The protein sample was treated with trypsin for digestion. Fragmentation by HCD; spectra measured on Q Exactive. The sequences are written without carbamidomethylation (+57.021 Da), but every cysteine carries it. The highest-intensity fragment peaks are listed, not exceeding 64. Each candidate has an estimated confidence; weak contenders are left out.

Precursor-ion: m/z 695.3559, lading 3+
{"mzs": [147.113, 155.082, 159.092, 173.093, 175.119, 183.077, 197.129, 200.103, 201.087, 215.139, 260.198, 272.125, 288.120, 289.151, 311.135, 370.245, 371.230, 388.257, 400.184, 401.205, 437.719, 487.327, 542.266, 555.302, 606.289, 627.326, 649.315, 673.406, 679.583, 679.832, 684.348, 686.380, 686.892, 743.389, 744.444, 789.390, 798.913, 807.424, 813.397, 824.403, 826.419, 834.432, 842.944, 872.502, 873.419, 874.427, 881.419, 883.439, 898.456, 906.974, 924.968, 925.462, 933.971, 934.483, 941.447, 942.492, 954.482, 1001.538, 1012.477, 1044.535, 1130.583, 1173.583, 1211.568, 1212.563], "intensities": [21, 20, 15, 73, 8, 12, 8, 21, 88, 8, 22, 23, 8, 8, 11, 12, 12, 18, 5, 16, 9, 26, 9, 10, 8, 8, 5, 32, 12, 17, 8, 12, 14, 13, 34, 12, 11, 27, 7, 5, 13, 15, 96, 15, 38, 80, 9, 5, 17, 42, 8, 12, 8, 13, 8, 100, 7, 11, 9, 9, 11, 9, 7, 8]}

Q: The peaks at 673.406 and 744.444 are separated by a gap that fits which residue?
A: The difference is 71.038, which corresponds to alanine (A), residue mass 71.037.

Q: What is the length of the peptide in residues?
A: 18 residues long.

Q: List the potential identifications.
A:
1. AEAQAQRAQEEQAWVQLK (very high)

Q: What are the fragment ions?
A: 147.113 -> y1+; 260.198 -> y2+; 388.257 -> y3+; 487.327 -> y4+; 673.406 -> y5+; 744.444 -> y6+; 872.502 -> y7+; 1001.538 -> y8+; 1130.583 -> y9+; 807.424 -> y13++; 842.944 -> y14++; 906.974 -> y15++; 942.492 -> y16++; 201.087 -> b2+; 272.125 -> b3+; 400.184 -> b4+; 826.419 -> b8+; 954.482 -> b9+; 542.266 -> b10++; 1212.563 -> b11+; 370.245 -> y3-H2O+; 371.230 -> y3-NH3+; 798.913 -> y13-NH3++; 834.432 -> y14-NH3++; 898.456 -> y15-NH3++; 933.971 -> y16-NH3++; 183.077 -> b2-H2O+; 173.093 -> a2+; 200.103 -> AQ internal; 159.092 -> immonium W

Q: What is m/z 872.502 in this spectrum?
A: The peak at m/z 872.502 belongs to y7+, i.e. the last 7 residues (QAWVQLK), charge 1+.

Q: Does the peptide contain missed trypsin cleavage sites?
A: 1 skipped, after R7.

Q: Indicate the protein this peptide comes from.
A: Small ribosomal subunit protein mS26 (Mrps26, Q80ZS3), residues 136 to 153.